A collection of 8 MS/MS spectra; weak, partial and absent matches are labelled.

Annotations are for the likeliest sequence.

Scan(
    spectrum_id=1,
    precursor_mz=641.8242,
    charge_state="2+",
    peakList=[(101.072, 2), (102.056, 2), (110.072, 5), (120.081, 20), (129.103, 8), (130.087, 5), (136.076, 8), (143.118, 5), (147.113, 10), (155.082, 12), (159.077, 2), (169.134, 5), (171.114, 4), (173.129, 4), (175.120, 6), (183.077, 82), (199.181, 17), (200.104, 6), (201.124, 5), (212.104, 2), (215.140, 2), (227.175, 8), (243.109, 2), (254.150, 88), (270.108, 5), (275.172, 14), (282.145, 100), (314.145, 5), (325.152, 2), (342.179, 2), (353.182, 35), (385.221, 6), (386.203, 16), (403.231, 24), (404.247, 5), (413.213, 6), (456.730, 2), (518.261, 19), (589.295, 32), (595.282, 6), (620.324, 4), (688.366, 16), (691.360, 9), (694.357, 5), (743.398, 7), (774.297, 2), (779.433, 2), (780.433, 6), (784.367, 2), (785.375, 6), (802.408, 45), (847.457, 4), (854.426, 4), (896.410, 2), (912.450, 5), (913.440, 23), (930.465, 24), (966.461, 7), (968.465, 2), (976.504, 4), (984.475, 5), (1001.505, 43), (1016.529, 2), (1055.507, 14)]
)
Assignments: 147.11 = y1 +K, 275.17 = y3 +GA, 403.23 = y4 +Q, 518.26 = y5 +D, 589.30 = y6 +A, 688.37 = y7 +V, 802.41 = y8 +N, 930.47 = y9 +Q, 1001.51 = y10 +A, 183.08 = b2 +[Formyl]-GP, 282.15 = b3 +V, 353.18 = b4 +A, 595.28 = b6 +QN, 694.36 = b7 +V, 129.10 = y1-H2O, 130.09 = y1-NH3, 201.12 = y2-NH3, 385.22 = y4-H2O, 386.20 = y4-NH3, 785.38 = y8-NH3, 912.45 = y9-H2O, 913.44 = y9-NH3, 456.73 = y9-H2O++, 984.48 = y10-NH3, 155.08 = a2, 254.15 = a3, 143.12 = VA-CO internal, 171.11 = VA internal, 200.10 = AQ internal, 243.11 = QN internal, 314.15 = AQN internal, 342.18 = QNV internal, 413.21 = VAQN internal, 101.07 = immonium Q
Suggested sequence: [Formyl]-GPVAQNVADQGAK
Probability correct: 0.90
Alternative assignments: n/a
Theoretical neutral mass: 1281.6313 Da

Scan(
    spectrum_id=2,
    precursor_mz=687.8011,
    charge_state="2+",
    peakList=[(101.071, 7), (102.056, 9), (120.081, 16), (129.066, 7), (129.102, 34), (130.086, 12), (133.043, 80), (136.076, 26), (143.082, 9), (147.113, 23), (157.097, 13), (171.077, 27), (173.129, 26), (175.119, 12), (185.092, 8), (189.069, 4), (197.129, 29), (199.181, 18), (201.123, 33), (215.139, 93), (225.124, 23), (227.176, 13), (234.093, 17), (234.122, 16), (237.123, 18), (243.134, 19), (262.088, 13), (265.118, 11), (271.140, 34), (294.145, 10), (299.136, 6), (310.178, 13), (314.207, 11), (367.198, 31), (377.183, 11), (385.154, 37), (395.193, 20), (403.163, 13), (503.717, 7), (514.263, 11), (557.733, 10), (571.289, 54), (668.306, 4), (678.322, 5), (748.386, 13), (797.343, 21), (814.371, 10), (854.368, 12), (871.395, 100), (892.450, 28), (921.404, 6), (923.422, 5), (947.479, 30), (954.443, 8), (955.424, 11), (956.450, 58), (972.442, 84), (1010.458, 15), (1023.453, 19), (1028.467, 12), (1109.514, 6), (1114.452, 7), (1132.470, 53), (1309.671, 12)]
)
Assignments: 147.11 = y1 +K, 310.18 = y2 +Y, 367.20 = y3 +G, 514.26 = y4 +F, 571.29 = y5 +G, 814.37 = y7 +QN[Deamidated], 871.40 = y8 +G, 972.44 = y9 +T, 1132.47 = y10 +C[Carbamidomethyl], 243.13 = b2 +EL, 403.16 = b3 +C[Carbamidomethyl], 129.10 = y1-H2O, 130.09 = y1-NH3, 797.34 = y7-NH3, 854.37 = y8-NH3, 955.42 = y9-NH3, 1114.45 = y10-H2O, 557.73 = y10-H2O++, 225.12 = b2-H2O, 385.15 = b3-H2O, 102.06 = a1, 215.14 = a2, 101.07 = immonium Q, 120.08 = immonium F, 133.04 = immonium C(cam), 136.08 = immonium Y
Suggested sequence: ELC[Carbamidomethyl]TGQN[Deamidated]GFGYK
Probability correct: 0.98
Alternative assignments: n/a
Theoretical neutral mass: 1373.5922 Da

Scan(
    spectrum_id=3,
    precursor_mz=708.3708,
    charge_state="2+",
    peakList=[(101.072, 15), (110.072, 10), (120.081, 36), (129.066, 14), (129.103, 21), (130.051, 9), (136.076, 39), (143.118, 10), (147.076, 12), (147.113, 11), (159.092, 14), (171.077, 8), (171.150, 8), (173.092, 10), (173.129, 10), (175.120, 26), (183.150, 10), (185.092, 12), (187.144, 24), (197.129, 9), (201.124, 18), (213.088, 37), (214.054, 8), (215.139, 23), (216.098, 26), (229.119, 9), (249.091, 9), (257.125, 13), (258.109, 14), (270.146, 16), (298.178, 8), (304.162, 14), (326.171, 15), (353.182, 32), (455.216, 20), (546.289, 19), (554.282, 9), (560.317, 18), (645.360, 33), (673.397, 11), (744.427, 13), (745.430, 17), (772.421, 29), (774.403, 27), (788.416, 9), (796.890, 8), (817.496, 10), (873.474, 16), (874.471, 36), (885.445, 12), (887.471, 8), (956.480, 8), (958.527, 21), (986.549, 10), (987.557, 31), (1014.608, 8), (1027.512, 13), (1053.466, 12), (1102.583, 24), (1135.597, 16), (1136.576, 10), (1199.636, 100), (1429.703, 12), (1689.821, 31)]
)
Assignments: 175.12 = y1 +R, 304.16 = y2 +E, 546.29 = y4 +LE, 645.36 = y5 +V, 744.43 = y6 +V, 873.47 = y7 +E, 986.55 = y8 +I, 216.10 = b2 +TN, 745.43 = y6 13C, 874.47 = y7 13C, 987.56 = y8 13C
Suggested sequence: TNPDIEVVLEER via the M+2 peak
Probability correct: 0.90
Alternative assignments: n/a
Theoretical neutral mass: 1412.7147 Da

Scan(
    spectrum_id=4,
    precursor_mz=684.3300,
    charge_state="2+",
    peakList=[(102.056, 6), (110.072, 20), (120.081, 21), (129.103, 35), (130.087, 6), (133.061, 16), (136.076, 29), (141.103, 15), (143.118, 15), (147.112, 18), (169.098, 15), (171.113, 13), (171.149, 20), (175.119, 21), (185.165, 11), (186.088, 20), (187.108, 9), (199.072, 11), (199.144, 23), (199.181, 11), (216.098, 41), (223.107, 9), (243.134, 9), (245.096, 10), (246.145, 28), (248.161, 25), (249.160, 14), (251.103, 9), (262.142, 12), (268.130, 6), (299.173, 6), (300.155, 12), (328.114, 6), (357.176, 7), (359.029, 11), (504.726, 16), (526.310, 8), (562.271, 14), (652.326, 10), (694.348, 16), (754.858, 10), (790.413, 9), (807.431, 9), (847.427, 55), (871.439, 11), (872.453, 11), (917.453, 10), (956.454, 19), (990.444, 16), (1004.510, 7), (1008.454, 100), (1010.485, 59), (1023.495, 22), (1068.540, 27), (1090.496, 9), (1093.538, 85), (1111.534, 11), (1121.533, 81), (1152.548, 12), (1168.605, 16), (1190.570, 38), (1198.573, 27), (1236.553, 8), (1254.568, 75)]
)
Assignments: 147.11 = y1 +K, 248.16 = y2 +T, 1010.49 = y9, 1254.57 = y11 +PM[Oxidation], 129.10 = y1-H2O, 130.09 = y1-NH3, 1190.57 = y11-CH4SO, 1236.55 = y11-H2O, 652.33 = p-CH4SO++, 102.06 = immonium E, 120.08 = immonium F
Suggested sequence: LPM[Oxidation]GSDEQFVTK
Probability correct: 0.65
Alternative assignments: n/a

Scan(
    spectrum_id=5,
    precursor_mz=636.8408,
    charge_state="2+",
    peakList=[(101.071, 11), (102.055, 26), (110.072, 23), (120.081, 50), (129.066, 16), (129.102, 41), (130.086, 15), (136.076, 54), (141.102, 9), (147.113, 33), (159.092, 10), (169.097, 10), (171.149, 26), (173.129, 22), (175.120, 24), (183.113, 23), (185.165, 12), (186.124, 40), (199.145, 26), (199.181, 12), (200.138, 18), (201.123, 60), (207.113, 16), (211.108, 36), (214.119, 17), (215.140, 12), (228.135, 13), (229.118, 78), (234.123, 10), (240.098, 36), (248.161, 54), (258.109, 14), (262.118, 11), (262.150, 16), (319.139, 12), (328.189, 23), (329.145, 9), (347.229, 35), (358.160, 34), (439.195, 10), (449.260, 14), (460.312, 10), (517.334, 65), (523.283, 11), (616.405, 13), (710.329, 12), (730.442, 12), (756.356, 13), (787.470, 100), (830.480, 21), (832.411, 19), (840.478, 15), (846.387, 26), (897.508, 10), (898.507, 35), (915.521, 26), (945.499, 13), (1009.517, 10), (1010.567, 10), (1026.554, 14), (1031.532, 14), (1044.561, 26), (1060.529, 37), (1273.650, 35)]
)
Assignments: 147.11 = y1 +K, 248.16 = y2 +T, 347.23 = y3 +V, 460.31 = y4 +L, 517.33 = y5 +G, 616.41 = y6 +V, 730.44 = y7 +N, 787.47 = y8 +G, 915.52 = y9 +Q, 1044.56 = y10 +E, 229.12 = b2 +[Formyl]-TV, 358.16 = b3 +E, 756.36 = b7, 129.10 = y1-H2O, 130.09 = y1-NH3, 897.51 = y9-H2O, 898.51 = y9-NH3, 449.26 = y9-H2O++, 1026.55 = y10-H2O, 211.11 = b2-H2O, 102.06 = a1, 201.12 = a2, 186.12 = NV-CO internal, 214.12 = NV internal, 240.10 = EQ-H2O internal, 258.11 = EQ internal, 101.07 = immonium Q
Suggested sequence: [Formyl]-TVEQGNVGLVTK
Probability correct: 0.75
Alternative assignments: T[Formyl]VEQGNVGLVTK (confidence 0.10)

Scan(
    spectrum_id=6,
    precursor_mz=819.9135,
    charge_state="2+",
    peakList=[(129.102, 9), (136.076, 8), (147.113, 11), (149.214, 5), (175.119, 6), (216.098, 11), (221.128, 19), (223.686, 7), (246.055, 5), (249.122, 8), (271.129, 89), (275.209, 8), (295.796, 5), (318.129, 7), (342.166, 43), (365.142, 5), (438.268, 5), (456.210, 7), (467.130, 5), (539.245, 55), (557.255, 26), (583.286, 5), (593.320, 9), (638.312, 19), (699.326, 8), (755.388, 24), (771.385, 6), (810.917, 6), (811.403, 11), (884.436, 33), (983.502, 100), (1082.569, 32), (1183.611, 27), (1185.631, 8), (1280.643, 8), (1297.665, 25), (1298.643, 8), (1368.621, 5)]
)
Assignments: 147.11 = y1 +K, 275.21 = y2 +K, 438.27 = y3 +Y, 983.50 = y8, 1082.57 = y9 +V, 1183.61 = y10 +T, 1297.67 = y11 +N, 271.13 = b2 +[Formyl]-EL, 342.17 = b3 +A, 456.21 = b4 +N, 557.26 = b5 +T, 755.39 = b7 +VV, 884.44 = b8 +E, 129.10 = y1-H2O, 1280.64 = y11-NH3, 539.25 = b5-H2O, 638.31 = b6-H2O, 810.92 = p-H2O++, 811.40 = p-NH3++, 216.10 = NT internal, 318.13 = SET internal, 136.08 = immonium Y
Suggested sequence: [Formyl]-ELANTVVESETYKK
Probability correct: 0.90
Alternative assignments: n/a
Theoretical neutral mass: 1637.8148 Da

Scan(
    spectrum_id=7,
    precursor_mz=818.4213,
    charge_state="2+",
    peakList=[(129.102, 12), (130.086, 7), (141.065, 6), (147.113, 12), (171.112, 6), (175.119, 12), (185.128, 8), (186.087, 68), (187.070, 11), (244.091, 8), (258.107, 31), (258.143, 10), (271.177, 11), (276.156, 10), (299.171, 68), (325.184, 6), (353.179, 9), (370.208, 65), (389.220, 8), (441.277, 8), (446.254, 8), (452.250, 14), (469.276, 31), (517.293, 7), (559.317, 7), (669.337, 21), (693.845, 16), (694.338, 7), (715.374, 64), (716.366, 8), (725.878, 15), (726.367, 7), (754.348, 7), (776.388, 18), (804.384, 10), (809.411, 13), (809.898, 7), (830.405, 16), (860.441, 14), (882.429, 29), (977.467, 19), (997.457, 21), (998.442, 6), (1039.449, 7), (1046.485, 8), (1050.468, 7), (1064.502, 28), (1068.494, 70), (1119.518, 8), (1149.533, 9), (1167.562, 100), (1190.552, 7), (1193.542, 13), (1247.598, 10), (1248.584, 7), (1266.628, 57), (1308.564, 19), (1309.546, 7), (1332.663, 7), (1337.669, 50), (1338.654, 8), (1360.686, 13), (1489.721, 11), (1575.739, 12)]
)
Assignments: 147.11 = y1 +K, 276.16 = y2 +E, 517.29 = y5 +AGL, 860.44 = y9, 997.46 = y10 +D[Cation:Na], 1068.49 = y11 +A, 1167.56 = y12 +V, 1266.63 = y13 +V, 1337.67 = y14 +A, 669.34 = y14++, 725.88 = y15++ +I, 186.09 = b2 +AN, 299.17 = b3 +I, 370.21 = b4 +A, 469.28 = b5 +V, 776.39 = b8 +VAD[Cation:Na], 1247.60 = b14, 1360.69 = b15 +L, 1489.72 = b16 +E, 129.10 = y1-H2O, 130.09 = y1-NH3, 258.14 = y2-H2O, 353.18 = b4-NH3, 452.25 = b5-NH3, 271.18 = a3, 809.41 = p-H2O++, 809.90 = p-NH3++, 171.11 = AV internal, 185.13 = IA internal
Suggested sequence: ANIAVVADGASQAGLEK + a sodium ion in place of a proton (+21.982 Da) (site open)
Probability correct: 0.90
Alternative assignments: n/a

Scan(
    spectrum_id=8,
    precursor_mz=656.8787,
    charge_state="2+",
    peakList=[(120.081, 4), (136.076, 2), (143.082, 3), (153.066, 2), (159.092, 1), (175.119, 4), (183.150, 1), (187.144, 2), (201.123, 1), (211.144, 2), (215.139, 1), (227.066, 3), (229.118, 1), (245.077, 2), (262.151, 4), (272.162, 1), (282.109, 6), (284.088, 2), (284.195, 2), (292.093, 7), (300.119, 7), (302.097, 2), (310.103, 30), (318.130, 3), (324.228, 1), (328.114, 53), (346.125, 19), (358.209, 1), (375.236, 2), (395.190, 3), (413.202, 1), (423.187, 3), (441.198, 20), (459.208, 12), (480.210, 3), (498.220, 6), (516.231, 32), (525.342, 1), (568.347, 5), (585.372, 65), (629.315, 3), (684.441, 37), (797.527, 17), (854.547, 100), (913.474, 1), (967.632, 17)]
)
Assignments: 175.12 = y1 +R, 262.15 = y2 +S, 375.24 = y3 +L, 585.37 = y5 +PL, 684.44 = y6 +V, 797.53 = y7 +L, 854.55 = y8 +G, 967.63 = y9 +L, 245.08 = b2 +[Formyl]-ES, 346.13 = b3 +T, 459.21 = b4 +L, 516.23 = b5 +G, 629.32 = b6 +L, 358.21 = y3-NH3, 568.35 = y5-NH3, 227.07 = b2-H2O, 328.11 = b3-H2O, 441.20 = b4-H2O, 498.22 = b5-H2O, 318.13 = a3, 183.15 = PL-CO internal, 187.14 = TL-CO internal, 201.12 = LS internal, 211.14 = PL internal, 215.14 = TL internal, 272.16 = TLG internal, 284.20 = LGL internal, 324.23 = PLL internal
Suggested sequence: [Formyl]-ESTLGLVPLLSR
Probability correct: 0.75
Alternative assignments: ES[Formyl]TLGLVPLLSR (confidence 0.15)

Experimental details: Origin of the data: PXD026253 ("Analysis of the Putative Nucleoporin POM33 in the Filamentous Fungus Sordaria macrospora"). The sample analysed here came from Sordaria macrospora. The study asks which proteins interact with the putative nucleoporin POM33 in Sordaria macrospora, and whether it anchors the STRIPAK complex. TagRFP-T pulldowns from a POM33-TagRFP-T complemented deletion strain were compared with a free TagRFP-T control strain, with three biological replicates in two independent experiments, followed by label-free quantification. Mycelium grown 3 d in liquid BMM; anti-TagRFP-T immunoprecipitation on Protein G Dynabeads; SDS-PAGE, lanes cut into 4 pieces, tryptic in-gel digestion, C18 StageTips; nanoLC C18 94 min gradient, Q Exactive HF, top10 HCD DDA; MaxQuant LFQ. The digest was prepared with trypsin. Instrument for these spectra: Q Exactive HF. The peak lists were processed by MaxQuant, which moves fragments of known charge to their 1+ m/z.